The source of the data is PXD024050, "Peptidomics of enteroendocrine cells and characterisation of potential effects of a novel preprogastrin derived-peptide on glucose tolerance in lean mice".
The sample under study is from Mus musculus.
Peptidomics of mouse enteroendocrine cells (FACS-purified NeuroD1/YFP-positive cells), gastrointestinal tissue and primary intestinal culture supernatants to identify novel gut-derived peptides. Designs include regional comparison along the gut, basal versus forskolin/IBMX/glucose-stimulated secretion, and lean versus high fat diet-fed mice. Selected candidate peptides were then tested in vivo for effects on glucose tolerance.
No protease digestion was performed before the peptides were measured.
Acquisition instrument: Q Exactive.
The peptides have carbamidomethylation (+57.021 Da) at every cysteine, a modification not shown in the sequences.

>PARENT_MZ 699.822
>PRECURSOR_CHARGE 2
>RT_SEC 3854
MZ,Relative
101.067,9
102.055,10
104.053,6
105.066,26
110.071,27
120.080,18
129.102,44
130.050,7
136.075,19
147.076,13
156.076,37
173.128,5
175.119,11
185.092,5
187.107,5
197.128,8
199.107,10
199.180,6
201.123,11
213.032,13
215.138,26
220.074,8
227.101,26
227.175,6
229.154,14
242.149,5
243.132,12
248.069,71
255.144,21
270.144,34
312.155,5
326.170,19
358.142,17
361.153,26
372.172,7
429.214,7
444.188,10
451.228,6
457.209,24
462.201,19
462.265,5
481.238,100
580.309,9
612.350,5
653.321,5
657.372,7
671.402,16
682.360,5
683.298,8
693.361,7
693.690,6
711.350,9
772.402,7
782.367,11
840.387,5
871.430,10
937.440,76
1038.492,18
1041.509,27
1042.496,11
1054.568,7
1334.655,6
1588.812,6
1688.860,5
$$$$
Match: SCLTPEMVPEVH
Assignment confidence: 0.99
Other possibilities: none
Mods: only the fixed ones
Elemental formula: C59H95N15O20S2
Calculated mass: 1397.6319 Da
Protein's organism: Mus musculus
Residues the ladder does not order: S1-C2, P9-E10
Peak annotations: {"y1": 156.076, "y2": 255.144, "y4": 481.238, "y5": 580.309, "y6": 711.350, "y7": 840.387, "y8": 937.440, "y9": 1038.492, "b2": 248.069, "b3": 361.153, "b4": 462.201, "b4-H2O": 444.188, "a2": 220.074, "int(VP)": 197.128, "int(TP)": 199.107, "int(LT)": 215.138, "int(PE)": 227.101, "int(VPE)": 326.170, "int(PEM)": 358.142, "int(PEMV)": 457.209, "E immonium": 102.055, "M immonium": 104.053, "H immonium": 110.071}